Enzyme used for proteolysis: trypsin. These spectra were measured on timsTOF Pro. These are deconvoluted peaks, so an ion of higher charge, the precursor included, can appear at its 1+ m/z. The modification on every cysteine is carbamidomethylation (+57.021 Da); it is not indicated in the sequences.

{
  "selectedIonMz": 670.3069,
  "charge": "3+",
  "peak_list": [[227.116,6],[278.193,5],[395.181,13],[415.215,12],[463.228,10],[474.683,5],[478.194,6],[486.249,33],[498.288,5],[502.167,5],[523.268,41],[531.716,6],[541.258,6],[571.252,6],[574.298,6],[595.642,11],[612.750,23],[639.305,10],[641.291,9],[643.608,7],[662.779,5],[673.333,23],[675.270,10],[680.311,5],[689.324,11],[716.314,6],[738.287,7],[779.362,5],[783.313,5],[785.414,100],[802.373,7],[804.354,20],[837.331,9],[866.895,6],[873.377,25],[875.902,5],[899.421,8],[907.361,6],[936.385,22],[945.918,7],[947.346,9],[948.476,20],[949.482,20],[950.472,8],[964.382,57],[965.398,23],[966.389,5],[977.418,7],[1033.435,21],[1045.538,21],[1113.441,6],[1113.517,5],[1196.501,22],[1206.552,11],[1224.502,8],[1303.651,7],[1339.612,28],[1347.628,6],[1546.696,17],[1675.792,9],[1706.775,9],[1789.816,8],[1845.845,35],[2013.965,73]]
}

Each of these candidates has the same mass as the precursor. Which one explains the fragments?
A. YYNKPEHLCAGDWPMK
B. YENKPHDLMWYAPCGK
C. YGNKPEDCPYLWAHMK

Result: C, YGNKPEDCPYLWAHMK.

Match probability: 99%
Identified fragments:
  395.181 internal-WAH
  415.215 y3
  463.228 b4
  486.249 y4
  523.268 y8++
  612.750 b10++
  689.324 b6
  716.314 y11-H2O++
  785.414 y6
  804.354 b7
  936.385 a8
  947.346 b8-NH3
  948.476 y7
  949.482 y7 isotope
  964.382 b8
  1045.538 y8
  1196.501 a10
  1224.502 b10
  1546.696 y12
  1845.845 y15